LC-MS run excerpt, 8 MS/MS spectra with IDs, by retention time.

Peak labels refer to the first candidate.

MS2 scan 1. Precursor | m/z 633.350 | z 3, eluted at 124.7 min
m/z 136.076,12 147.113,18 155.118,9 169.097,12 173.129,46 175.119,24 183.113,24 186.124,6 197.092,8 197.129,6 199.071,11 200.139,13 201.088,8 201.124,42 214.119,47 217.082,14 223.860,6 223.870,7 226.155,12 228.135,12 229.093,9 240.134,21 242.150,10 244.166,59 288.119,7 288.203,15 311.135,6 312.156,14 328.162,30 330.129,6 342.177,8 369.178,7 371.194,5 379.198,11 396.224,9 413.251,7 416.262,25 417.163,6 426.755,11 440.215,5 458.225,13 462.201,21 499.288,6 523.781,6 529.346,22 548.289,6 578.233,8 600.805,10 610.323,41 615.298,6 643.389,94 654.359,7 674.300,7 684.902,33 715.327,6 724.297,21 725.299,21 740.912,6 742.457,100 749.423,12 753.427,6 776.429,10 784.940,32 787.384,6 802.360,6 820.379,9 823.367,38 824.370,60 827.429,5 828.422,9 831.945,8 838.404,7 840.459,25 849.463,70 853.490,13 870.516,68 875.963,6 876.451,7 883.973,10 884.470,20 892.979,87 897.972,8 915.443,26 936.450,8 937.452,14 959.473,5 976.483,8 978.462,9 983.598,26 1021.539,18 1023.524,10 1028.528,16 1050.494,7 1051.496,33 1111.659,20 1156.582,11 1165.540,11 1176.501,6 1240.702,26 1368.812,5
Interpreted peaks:
* 175.119 = y1
* 288.203 = y2
* 416.262 = y3
* 529.346 = y4
* 643.389 = y5
* 742.457 = y6
* 870.516 = y7
* 983.598 = y8
* 1111.659 = y9
* 1240.702 = y10
* 684.902 = y11(2+)
* 749.423 = y12(2+)
* 784.940 = y13(2+)
* 849.463 = y14(2+)
* 892.979 = y15(2+)
* 201.124 = b2
* 787.384 = b7
* 915.443 = b8
* 458.225 = b8(2+)
* 1028.528 = b9
* 1156.582 = b10
* 853.490 = y7-NH3
* 740.912 = y12-NH3(2+)
* 776.429 = y13-NH3(2+)
* 840.459 = y14-H2O(2+)
* 883.973 = y15-H2O(2+)
* 884.470 = y15-NH3(2+)
* 183.113 = b2-H2O
* 312.156 = b3-H2O
* 173.129 = a2
* 199.071 = SE-H2O internal
* 200.139 = QV-CO internal
* 201.088 = EA internal
* 217.082 = SE internal
* 228.135 = QV internal
* 242.150 = QL internal
* 288.119 = SEA internal
* 330.129 = EAE internal
* 342.177 = QVN internal
* 371.194 = EQL internal
* 417.163 = SEAE internal
* 499.288 = KEQL internal
Possible peptides: {"LSEAEKEQLQVNLQLR": "99%"}
Bond coverage: 15 of 15; Protein: Golgi microtubule-associated protein, isoform D (Gmap, A0A4D6K5M0); Precursor neutral mass: 1897.028 Da
Apparently also in the isolation window: VNNIVFDSC[+125.0477]K [z=2] - y1 147.113, b2 214.119, b3 328.162, y3 462.201, y5 724.297, y6 823.367, y7 936.450, y8 1050.494

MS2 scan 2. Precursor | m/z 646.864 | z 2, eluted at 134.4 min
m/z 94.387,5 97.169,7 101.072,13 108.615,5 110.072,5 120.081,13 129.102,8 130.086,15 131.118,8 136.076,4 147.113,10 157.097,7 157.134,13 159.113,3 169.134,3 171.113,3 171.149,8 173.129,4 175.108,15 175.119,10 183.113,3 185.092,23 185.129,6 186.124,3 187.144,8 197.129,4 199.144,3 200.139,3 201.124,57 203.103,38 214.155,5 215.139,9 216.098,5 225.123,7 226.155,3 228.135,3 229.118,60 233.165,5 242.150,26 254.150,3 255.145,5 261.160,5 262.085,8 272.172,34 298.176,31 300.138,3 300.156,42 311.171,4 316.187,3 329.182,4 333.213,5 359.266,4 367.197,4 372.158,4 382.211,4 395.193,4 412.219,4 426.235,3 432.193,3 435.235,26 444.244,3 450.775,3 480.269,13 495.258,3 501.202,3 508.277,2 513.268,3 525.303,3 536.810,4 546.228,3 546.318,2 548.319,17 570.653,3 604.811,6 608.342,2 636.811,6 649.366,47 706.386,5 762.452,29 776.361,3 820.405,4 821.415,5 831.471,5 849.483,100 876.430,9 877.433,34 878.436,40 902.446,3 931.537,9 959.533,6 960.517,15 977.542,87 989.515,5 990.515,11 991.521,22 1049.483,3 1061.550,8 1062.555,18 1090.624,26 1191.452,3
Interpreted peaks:
* 175.119 = y1
* 272.172 = y2
* 435.235 = y3
* 548.319 = y4
* 649.366 = y5
* 762.452 = y6
* 849.483 = y7
* 977.542 = y8
* 1090.624 = y9
* 203.103 = b2
* 316.187 = b3
* 444.244 = b4
* 255.145 = y2-NH3
* 831.471 = y7-H2O
* 959.533 = y8-H2O
* 960.517 = y8-NH3
* 480.269 = y8-H2O(2+)
* 536.810 = y9-H2O(2+)
* 185.092 = b2-H2O
* 298.176 = b3-H2O
* 426.235 = b4-H2O
* 513.268 = b5-H2O
* 175.108 = a2
* 173.129 = SL-CO internal
* 183.113 = SL-H2O internal
* 187.144 = TI-CO internal
* 197.129 = TI-H2O internal
* 201.124 = SL internal
* 214.155 = IQ-CO internal
* 215.139 = TI internal
* 216.098 = QS internal
* 242.150 = IQ internal
* 311.171 = IQS-H2O internal
* 329.182 = IQS internal
* 101.072 = immonium Q
* 136.076 = immonium Y
Possible peptides: {"TTIQSLTLYPR": "99%"}
Bond coverage: 9 of 10; Protein: Symplekin (Sym, Q8MSU4); Precursor neutral mass: 1291.713 Da

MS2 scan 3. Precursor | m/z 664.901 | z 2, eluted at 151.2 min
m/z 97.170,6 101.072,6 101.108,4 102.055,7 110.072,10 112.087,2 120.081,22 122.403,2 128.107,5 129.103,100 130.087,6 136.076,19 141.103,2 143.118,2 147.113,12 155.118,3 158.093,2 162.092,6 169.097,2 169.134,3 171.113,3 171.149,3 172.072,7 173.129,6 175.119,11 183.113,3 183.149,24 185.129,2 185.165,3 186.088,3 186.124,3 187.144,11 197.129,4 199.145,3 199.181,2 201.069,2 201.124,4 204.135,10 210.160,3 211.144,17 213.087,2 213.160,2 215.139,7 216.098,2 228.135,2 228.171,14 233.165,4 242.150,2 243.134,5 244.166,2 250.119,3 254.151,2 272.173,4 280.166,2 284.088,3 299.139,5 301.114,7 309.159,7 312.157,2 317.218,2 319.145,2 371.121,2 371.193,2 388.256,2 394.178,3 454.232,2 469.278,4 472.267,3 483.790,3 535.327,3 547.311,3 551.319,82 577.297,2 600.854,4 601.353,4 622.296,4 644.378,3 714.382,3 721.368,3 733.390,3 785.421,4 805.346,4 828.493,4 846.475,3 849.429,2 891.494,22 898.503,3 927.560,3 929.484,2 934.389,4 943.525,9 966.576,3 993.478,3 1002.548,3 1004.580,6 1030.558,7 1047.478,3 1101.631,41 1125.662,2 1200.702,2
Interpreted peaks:
* 147.113 = y1
* 204.135 = y2
* 317.218 = y3
* 388.256 = y4
* 535.327 = y5
* 891.494 = y9
* 1004.580 = y10
* 1101.631 = y11
* 551.319 = y11(2+)
* 1200.702 = y12
* 600.854 = y12(2+)
* 228.171 = b2
* 1125.662 = b11
* 129.103 = y1-H2O
* 130.087 = y1-NH3
* 186.124 = y2-H2O
* 210.160 = b2-H2O
* 211.144 = b2-NH3
* 101.108 = a1
* 228.135 = LGG internal
* 242.150 = ALG internal
* 454.232 = PLGGE internal
* 102.055 = immonium E
* 120.081 = immonium F
* 601.353 = y12(2+) 13C
Possible peptides: {"KVPLGGELFALGK": "99%"}
Bond coverage: 9 of 12; Protein: Integrator complex subunit 1 (IntS1, Q9W1C5); Precursor neutral mass: 1327.787 Da

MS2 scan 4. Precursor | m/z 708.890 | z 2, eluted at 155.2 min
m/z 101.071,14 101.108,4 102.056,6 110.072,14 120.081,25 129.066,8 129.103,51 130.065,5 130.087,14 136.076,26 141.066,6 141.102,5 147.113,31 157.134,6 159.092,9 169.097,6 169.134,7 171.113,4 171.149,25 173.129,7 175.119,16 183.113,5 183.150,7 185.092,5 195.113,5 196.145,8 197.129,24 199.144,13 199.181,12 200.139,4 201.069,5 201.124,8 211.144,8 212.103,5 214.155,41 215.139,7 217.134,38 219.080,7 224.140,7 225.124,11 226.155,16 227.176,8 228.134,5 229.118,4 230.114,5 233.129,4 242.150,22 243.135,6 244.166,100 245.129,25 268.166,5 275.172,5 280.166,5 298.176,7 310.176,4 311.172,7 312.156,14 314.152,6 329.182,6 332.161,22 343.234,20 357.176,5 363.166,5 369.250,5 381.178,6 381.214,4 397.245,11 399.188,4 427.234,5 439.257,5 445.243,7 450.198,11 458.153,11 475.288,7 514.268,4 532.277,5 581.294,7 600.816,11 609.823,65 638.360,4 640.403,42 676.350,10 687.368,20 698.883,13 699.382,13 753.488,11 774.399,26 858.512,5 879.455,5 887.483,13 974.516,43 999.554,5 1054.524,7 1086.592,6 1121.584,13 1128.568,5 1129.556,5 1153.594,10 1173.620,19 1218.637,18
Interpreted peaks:
* 147.113 = y1
* 275.172 = y2
* 475.288 = y4
* 687.368 = y6
* 774.399 = y7
* 887.483 = y8
* 974.516 = y9
* 1121.584 = y10
* 1218.637 = y11
* 609.823 = y11(2+)
* 199.144 = b2
* 129.103 = y1-H2O
* 130.087 = y1-NH3
* 600.816 = y11-H2O(2+)
* 171.149 = a2
* 280.166 = LSP-H2O internal
* 298.176 = LSP internal
* 311.172 = SLQ-H2O internal
* 314.152 = PFS-H2O internal
* 329.182 = SLQ internal
* 332.161 = PFS internal
* 445.243 = PFSL internal
* 532.277 = PFSLS internal
* 101.071 = immonium Q
* 101.108 = immonium K
* 120.081 = immonium F
Possible peptides: {"VVPFSLSPDSLQK": "99%"}
Bond coverage: 9 of 12; Precursor neutral mass: 1415.765 Da

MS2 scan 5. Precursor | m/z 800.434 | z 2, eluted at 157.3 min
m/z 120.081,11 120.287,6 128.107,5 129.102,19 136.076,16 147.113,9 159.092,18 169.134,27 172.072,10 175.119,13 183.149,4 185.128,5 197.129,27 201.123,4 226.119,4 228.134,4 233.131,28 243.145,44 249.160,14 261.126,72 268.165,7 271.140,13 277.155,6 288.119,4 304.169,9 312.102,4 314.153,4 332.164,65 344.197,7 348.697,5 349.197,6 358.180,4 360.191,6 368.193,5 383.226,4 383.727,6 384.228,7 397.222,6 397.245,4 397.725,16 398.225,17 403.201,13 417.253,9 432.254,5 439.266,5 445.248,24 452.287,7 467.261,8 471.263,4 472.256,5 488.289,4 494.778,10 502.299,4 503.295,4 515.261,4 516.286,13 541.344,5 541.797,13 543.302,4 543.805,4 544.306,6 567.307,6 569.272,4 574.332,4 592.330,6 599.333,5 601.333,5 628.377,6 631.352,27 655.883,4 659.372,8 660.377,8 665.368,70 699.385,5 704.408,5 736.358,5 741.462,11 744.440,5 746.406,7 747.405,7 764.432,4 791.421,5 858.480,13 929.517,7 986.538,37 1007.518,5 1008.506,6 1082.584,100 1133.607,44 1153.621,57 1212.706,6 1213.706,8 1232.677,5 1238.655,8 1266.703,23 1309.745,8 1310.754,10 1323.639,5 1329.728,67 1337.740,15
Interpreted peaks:
* 175.119 = y1
* 503.295 = y5
* 574.332 = y6
* 631.352 = y7
* 744.440 = y8
* 858.480 = y9
* 929.517 = y10
* 986.538 = y11
* 1133.607 = y12
* 567.307 = y12(2+)
* 1232.677 = y13
* 1329.728 = y14
* 665.368 = y14(2+)
* 172.072 = b3
* 271.140 = b4
* 368.193 = b5
* 467.261 = b6
* 243.145 = a4
* 439.266 = a6
* 344.197 = PVF internal
* 472.256 = PVFGA internal
* 120.081 = immonium F
Possible peptides: {"GGGVPVFGANIGAGSLAR": "99%"}
Bond coverage: 12 of 17; Protein: ENL/AF9-related, isoform B (ear, A0A0B4KG69); Precursor neutral mass: 1598.853 Da

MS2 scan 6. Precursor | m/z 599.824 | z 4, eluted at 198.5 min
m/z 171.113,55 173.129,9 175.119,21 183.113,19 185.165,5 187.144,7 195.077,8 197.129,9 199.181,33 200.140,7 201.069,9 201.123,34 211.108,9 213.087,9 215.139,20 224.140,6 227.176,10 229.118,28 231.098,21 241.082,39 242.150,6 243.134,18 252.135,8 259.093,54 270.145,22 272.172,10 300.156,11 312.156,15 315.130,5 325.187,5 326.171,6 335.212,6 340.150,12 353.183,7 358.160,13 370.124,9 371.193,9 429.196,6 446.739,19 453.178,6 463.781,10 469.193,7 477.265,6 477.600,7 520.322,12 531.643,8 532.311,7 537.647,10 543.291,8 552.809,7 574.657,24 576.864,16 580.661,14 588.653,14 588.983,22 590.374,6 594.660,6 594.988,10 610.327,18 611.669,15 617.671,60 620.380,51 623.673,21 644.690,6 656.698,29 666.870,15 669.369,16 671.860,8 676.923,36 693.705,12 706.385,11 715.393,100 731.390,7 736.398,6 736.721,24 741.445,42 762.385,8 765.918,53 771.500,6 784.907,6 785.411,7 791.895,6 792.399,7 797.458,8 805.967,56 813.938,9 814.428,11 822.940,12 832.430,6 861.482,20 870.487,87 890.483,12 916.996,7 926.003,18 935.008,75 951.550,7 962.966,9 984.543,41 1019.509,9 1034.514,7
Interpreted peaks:
* 175.119 = y1
* 272.172 = y2
* 335.212 = y5(2+)
* 463.781 = y7(2+)
* 520.322 = y8(2+)
* 576.864 = y9(2+)
* 620.380 = y10(2+)
* 676.923 = y11(2+)
* 741.445 = y12(2+)
* 805.967 = y13(2+)
* 537.647 = y13(3+)
* 870.487 = y14(2+)
* 580.661 = y14(3+)
* 935.008 = y15(2+)
* 623.673 = y15(3+)
* 984.543 = y16(2+)
* 656.698 = y16(3+)
* 171.113 = b2
* 300.156 = b3
* 429.196 = b4
* 797.458 = y13-NH3(2+)
* 861.482 = y14-H2O(2+)
* 926.003 = y15-H2O(2+)
* 340.150 = EEV-H2O internal
* 353.183 = EQI-H2O internal
* 358.160 = EEV internal
* 371.193 = EQI internal
Possible peptides: {"GIEEVEEEELSLLKEQIRPR": "99%"}
Bond coverage: 15 of 19; Protein: RNA cytidine acetyltransferase (l(1)G0020, Q9W3C1); Precursor neutral mass: 2395.267 Da

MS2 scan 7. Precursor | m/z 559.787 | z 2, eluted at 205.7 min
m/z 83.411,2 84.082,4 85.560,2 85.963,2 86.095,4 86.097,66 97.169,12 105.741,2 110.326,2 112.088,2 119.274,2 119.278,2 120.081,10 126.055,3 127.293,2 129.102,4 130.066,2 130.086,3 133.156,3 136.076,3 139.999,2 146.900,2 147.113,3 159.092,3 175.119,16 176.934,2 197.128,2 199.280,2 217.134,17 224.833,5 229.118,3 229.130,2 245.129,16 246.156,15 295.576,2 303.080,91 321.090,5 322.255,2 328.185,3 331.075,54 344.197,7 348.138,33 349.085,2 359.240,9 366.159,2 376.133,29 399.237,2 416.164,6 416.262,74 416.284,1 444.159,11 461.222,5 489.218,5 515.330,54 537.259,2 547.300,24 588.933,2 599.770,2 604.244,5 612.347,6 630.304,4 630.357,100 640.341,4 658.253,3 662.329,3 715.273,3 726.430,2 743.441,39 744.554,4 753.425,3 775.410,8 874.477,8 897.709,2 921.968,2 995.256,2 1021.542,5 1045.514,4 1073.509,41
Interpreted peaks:
* 175.119 = y1
* 246.156 = y2
* 359.240 = y3
* 416.262 = y4
* 515.330 = y5
* 630.357 = y6
* 743.441 = y7
* 376.133 = b2
* 489.218 = b3
* 604.244 = b4
* 229.130 = y2-NH3
* 399.237 = y4-NH3
* 612.347 = y6-H2O
* 348.138 = a2
* 461.222 = a3
* 229.118 = LD internal
* 328.185 = LDV internal
* 86.097 = immonium L/I
* 112.088 = immonium R-NH3
* 120.081 = immonium F
Possible peptides: {"C[+125.0477]FLDVGLAR": "99%"}
Bond coverage: 7 of 8; Precursor neutral mass: 1117.559 Da

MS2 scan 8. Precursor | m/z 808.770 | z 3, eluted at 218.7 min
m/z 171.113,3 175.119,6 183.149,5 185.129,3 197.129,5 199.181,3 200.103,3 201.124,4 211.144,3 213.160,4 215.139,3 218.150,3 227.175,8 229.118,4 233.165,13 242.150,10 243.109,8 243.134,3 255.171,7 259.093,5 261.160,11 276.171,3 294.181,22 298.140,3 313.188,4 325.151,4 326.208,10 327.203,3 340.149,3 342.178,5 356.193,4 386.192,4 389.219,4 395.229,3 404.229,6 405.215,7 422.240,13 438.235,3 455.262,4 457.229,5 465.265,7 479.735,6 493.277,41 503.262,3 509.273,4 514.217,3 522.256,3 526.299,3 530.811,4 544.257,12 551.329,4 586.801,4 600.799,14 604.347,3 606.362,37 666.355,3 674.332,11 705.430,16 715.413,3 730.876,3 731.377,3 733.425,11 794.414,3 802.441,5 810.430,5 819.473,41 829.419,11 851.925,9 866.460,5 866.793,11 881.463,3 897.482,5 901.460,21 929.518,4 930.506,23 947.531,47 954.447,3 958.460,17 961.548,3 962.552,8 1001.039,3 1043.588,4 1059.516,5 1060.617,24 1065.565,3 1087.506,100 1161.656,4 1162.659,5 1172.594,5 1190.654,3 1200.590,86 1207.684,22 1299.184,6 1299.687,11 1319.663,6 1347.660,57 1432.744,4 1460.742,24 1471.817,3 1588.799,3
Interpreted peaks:
* 294.181 = y2
* 422.240 = y3
* 493.277 = y4
* 606.362 = y5
* 705.430 = y6
* 819.473 = y7
* 947.531 = y8
* 1060.617 = y9
* 530.811 = y9(2+)
* 1207.684 = y10
* 604.347 = y10(2+)
* 200.103 = b2
* 404.229 = y3-H2O
* 405.215 = y3-NH3
* 802.441 = y7-NH3
* 930.506 = y8-NH3
* 1043.588 = y9-NH3
* 1190.654 = y10-NH3
* 395.229 = b4-NH3
* 551.329 = b5-NH3
* 276.171 = b5-NH3(2+)
* 666.355 = b6-NH3
* 829.419 = b7-NH3
* 958.460 = b8-NH3
* 479.735 = b8-NH3(2+)
* 1087.506 = b9-NH3
* 544.257 = b9-NH3(2+)
* 1200.590 = b10-NH3
* 600.799 = b10-NH3(2+)
* 1347.660 = b11-NH3
* 674.332 = b11-NH3(2+)
* 1460.742 = b12-NH3
* 730.876 = b12-NH3(2+)
* 1588.799 = b13-NH3
* 794.414 = b13-H2O(2+)
* 851.925 = b14-NH3(2+)
* 901.460 = b15-NH3(2+)
* 171.113 = AV internal
* 185.129 = LA internal
* 213.160 = VL internal
* 215.139 = EI-CO internal
* 233.165 = IF-CO internal
* 242.150 = IQ internal
* 243.109 = QN internal
* 243.134 = EI internal
* 259.093 = EE internal
* 261.160 = IF internal
* 313.188 = LAQ internal
* 327.203 = NVL internal
* 342.178 = QNV internal
* 356.193 = IQN internal
* 389.219 = FIQ internal
* 455.262 = IQNV internal
* 503.262 = FIQN internal
* 731.377 = b12-NH3(2+) 13C
Possible peptides: {"QAVLRDYEEIFIQNVLAQFK": "99%"}
Bond coverage: 10 of 19; Protein: Protein mini spindles (msps, Q9VEZ3); Precursor neutral mass: 2423.288 Da

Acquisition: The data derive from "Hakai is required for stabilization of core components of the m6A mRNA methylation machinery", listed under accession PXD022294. organism=Drosophila melanogaster. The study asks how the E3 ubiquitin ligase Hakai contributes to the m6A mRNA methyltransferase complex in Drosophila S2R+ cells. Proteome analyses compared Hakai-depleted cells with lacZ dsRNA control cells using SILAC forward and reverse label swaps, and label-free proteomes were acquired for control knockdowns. Conditions of this sample: strain: S2R+; material: cells; genotype: control knockdown (lacZ dsRNA). Protease for the digest: trypsin. MS instrument: Q Exactive Plus | fragmentation: HCD.